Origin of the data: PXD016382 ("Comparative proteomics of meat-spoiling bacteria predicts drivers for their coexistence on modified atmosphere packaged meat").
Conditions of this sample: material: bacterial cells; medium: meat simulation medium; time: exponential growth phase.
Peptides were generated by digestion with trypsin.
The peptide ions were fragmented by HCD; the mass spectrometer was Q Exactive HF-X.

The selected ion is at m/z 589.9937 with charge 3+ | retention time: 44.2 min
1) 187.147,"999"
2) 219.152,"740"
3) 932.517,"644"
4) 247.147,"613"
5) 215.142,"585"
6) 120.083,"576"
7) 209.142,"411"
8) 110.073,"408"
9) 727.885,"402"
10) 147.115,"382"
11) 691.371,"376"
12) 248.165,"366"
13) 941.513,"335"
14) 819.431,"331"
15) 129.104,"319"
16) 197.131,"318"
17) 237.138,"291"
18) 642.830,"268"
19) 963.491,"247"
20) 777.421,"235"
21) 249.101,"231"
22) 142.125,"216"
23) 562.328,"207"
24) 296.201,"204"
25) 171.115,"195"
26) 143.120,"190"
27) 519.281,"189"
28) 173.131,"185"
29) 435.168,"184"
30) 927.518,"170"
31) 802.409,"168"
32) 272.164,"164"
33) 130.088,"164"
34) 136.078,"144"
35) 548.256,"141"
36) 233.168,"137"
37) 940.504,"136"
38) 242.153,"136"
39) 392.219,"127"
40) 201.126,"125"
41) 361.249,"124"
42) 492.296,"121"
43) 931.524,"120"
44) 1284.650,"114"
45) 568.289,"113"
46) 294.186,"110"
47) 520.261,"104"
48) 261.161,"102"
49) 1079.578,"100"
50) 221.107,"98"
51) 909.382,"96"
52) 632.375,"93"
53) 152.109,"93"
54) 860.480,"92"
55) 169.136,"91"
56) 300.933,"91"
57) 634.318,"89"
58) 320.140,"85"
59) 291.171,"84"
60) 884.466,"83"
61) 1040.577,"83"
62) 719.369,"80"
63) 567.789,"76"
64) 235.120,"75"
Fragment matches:
147.12: y(1) +K
248.17: y(2) +T
361.25: y(3) +I
492.30: y(4) +M
927.52: y(8)
1284.65: y(11) +NNE
642.83: y(11) 2+
727.89: y(13) 2+ +AV
777.42: y(14) 2+ +V
215.14: b(2) +LT
129.10: y(1)-H2O
130.09: y(1)-NH3
294.19: y(5)-H2O 2+
634.32: y(11)-NH3 2+
719.37: y(13)-NH3 2+
819.43: y(15)-NH3 2+
197.13: b(2)-H2O
296.20: b(3)-H2O
187.15: a(2)
272.16: TVA internal
110.07: H immonium
Leading candidate: LTVAVNNEGHQLMITK, probability 90%
Calculated monoisotopic mass: 1766.9349 Da
Precursor error: +13.8 ppm
Share of listed intensity explained: 41%
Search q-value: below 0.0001
Source protein: Magnesium-transporting ATPase, P-type 1 (mgtA, A0A5F0MDN8)
Position in protein: 423-438